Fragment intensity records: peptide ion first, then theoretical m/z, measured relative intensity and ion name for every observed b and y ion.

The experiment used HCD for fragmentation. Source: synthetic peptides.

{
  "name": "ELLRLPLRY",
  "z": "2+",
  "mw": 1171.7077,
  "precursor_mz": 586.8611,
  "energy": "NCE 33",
  "Mz": [182.0812,243.1339,313.2052,338.1823,356.2180,361.7316,409.2558,451.2664,465.7978,496.3242,512.3191,522.3398,548.3191,625.4032,661.4032,722.4559,835.5400],
  "height": [21,32,2,3,3,5,5,3,8,100,29,73,78,22,55,2,31],
  "annotation": ["y1+","b2+","b5++","y2+","b3+","b6++","y6++","y3+","y7++","b8++","b4+","y8++","y4+","b5+","y5+","b6+","b7+"]
}

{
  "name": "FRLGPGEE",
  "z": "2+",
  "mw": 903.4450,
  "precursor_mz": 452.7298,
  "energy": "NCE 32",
  "Mz": [148.0604,277.1030,286.1712,304.1768,314.6819,334.1245,379.2032,417.2609,431.1772,474.2823,488.1987,571.3351,628.3566,757.3839],
  "height": [99,3,4,36,8,2,4,8,20,67,4,7,100,94],
  "annotation": ["y1+","y2+","b5++","b2+","b6++","y3+","b7++","b3+","y4+","b4+","y5+","b5+","b6+","y7+"]
}

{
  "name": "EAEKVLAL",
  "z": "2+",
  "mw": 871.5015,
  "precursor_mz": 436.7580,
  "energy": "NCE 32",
  "Mz": [132.1019,201.0870,203.1390,316.2231,330.1296,458.2245,543.3865,557.2930,670.3770,672.4291,741.4141,743.4662],
  "height": [100,6,46,2,2,4,7,8,7,6,4,2],
  "annotation": ["y1+","b2+","y2+","y3+","b3+","b4+","y5+","b5+","b6+","y6+","b7+","y7+"]
}

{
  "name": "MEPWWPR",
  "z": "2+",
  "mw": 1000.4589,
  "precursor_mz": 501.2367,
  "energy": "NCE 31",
  "Mz": [175.1190,261.0904,272.1717,322.6688,371.1952,458.2510,644.3303,741.3831,870.4257],
  "height": [3,20,12,2,100,35,27,93,5],
  "annotation": ["y1+","b2+","y2+","y4++","y5++","y3+","y4+","y5+","y6+"]
}

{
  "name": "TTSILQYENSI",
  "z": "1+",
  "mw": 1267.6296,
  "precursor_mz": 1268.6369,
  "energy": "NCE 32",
  "Mz": [203.1026,290.1347,333.1768,403.2187,516.3028,625.2828,644.3614,753.3414,807.4247,1137.5422],
  "height": [39,46,15,100,54,26,20,13,41,11],
  "annotation": ["b2+","b3+","y3+","b4+","b5+","y5+","b6+","y6+","b7+","b10+"]
}

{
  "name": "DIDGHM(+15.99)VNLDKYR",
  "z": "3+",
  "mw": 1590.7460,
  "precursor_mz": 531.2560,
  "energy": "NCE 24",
  "Mz": [229.1183,233.6423,338.1823,344.1452,347.6978,404.7192,449.6898,454.2534,466.2773,506.2318,527.7711,581.3042,596.3006,624.8113,682.3248,694.3882,784.3294,808.4312,898.3723,907.4996],
  "height": [13,2,2,3,2,2,2,1,4,1,4,6,8,20,100,3,1,2,3,1],
  "annotation": ["b2+","y3++","y2+","b3+","y5++","y6++","b8++","y7++","y3+","b9++","y8++","y4+","y9++","y10++","y11++","y5+","b7+","y6+","b8+","y7+"]
}

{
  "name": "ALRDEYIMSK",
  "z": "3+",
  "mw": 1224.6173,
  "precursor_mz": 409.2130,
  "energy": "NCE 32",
  "Mz": [147.1128,185.1284,228.6319,234.1448,239.6383,293.1532,341.2296,365.1853,456.2565,478.2694,521.2553,577.7974,585.2991,641.3327,748.3624,861.4465],
  "height": [47,10,2,100,2,2,5,80,25,28,10,11,95,5,56,3],
  "annotation": ["y1+","b2+","b4++","y2+","y4++","b5++","b3+","y3+","b4+","y4+","y8++","y9++","b5+","y5+","b6+","b7+"]
}

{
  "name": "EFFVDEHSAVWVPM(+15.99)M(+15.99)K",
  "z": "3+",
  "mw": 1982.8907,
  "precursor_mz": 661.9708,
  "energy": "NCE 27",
  "Mz": [147.1128,269.6218,277.1183,294.1482,319.1560,412.1957,538.2364,609.2939,637.3048,673.8152,731.3287,780.8629,823.3841,854.3971,922.4525,993.4896,1062.4528,1080.5216,1161.5211,1347.6005],
  "height": [3,10,14,6,3,8,100,3,18,6,26,25,23,41,4,3,4,4,9,3],
  "annotation": ["y1+","y4++","b2+","y2+","y5++","y6++","y4+","y10++","y5+","y11++","y12++","y13++","y6+","y14++","y7+","y8+","b9+","y9+","b10+","b11+"]
}

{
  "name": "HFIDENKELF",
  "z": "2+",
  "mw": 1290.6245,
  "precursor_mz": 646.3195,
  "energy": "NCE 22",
  "Mz": [166.0863,279.1703,285.1346,398.2187,507.2380,563.7800,884.4261,894.4203,1007.5044,1013.4687,1154.5729],
  "height": [39,13,34,6,42,100,14,12,33,9,18],
  "annotation": ["y1+","y2+","b2+","b3+","b8++","b9++","b7+","y7+","y8+","b8+","y9+"]
}

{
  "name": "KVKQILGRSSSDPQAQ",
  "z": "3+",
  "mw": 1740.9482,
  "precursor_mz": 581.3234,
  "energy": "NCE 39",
  "Mz": [147.0764,218.1135,228.1707,356.2656,443.2249,484.3242,505.8271,592.8591,597.4083,650.3726,698.8990,710.4923,762.9283,798.4468,1299.7379],
  "height": [77,38,11,4,3,3,1,5,5,100,9,3,9,3,9],
  "annotation": ["y1+","y2+","b2+","b3+","y4+","b4+","b9++","b11++","b5+","b12++","b13++","b6+","b14++","b15++","b12+"]
}